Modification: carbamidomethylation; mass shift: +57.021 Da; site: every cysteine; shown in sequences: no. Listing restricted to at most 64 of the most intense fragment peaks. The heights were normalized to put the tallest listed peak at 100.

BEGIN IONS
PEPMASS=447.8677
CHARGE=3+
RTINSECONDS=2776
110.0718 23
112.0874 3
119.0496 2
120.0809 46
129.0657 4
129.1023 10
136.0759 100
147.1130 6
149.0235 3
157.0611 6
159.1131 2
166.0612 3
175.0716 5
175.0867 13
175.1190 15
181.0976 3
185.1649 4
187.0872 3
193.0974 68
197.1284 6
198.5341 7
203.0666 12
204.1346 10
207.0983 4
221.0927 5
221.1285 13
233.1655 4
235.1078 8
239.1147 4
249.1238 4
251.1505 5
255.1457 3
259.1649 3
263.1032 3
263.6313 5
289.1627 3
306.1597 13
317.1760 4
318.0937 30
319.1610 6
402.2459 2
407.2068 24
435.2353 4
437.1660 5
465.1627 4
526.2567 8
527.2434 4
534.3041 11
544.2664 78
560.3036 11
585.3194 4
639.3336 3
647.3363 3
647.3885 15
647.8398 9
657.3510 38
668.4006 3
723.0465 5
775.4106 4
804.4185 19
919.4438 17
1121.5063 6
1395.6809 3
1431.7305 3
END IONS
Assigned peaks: 175.1190 y1 +R, 306.1597 y2 +M, 407.2068 y3 +T, 544.2664 y4 +H, 657.3510 y5 +L, 804.4185 y6 +F, 919.4438 y7 +D, 1121.5063 y9 +SD, 221.0927 b2 +GY, 526.2567 y4-H2O, 527.2434 y4-NH3, 263.6313 y4-H2O++, 639.3336 y5-H2O, 193.0974 a2, 175.0716 internal-SD-CO, 203.0666 internal-SD, 235.1078 internal-DF-CO, 239.1147 internal-HT, 251.1505 internal-LH, 263.1032 internal-DF, 318.0937 internal-SDD, 465.1627 internal-SDDF, 110.0718 H immonium, 112.0874 R-NH3 immonium, 120.0809 F immonium, 136.0759 Y immonium
Possible peptides:
#1 GYSDDFLHTMR	0.99
Modified residues: none
Elemental formula: C58H84N16O19S
Precursor mass error: -0.5 ppm
Bonds covered: 8 of 10
Neutral mass: 1340.581 Da
Residues the ladder does not order: G1-Y2, S3-D4

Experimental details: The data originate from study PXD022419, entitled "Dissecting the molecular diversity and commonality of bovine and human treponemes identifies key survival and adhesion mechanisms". Sample conditions: organism: Treponema phagedenis; material: cell pellet. The proteins had been digested by trypsin. Measured on Q Exactive.